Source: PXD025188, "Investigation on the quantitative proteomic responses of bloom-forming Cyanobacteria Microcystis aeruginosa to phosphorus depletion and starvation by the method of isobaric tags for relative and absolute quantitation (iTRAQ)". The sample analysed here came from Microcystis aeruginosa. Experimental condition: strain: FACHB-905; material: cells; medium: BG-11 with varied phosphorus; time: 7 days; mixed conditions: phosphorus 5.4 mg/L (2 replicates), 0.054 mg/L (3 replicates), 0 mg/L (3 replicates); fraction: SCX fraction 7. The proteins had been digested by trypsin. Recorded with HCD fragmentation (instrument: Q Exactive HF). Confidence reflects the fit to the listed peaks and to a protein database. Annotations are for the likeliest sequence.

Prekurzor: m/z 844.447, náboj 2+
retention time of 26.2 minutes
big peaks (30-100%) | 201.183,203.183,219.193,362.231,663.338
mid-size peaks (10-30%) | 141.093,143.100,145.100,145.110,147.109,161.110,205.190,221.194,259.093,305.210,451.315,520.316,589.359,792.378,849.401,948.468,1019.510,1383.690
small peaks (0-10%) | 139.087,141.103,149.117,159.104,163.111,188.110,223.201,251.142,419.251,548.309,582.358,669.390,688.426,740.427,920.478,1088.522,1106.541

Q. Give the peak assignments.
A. y1 451.315 | y2 582.358 | y3 669.390 | y4 740.427 | b1 362.231 | b2 548.309 | b3 663.338 | b4 792.378 | b5 849.401 | b6 948.468 | b7 1019.510 | b8 1106.541 | b8-H2O 1088.522 | a2 520.316 | a6 920.478 | tag ion 305.210

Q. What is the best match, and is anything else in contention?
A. (itraq8)-GWDEGVASMK(itraq8), firm, 99%

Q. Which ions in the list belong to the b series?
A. b1, b2, b3, b4, b5, b6, b7 and b8.

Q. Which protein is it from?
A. Peptidyl-prolyl cis-trans isomerase (ytfC, B0JGJ4), residues 120 to 129.

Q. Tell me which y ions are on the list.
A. y1, y2, y3 and y4.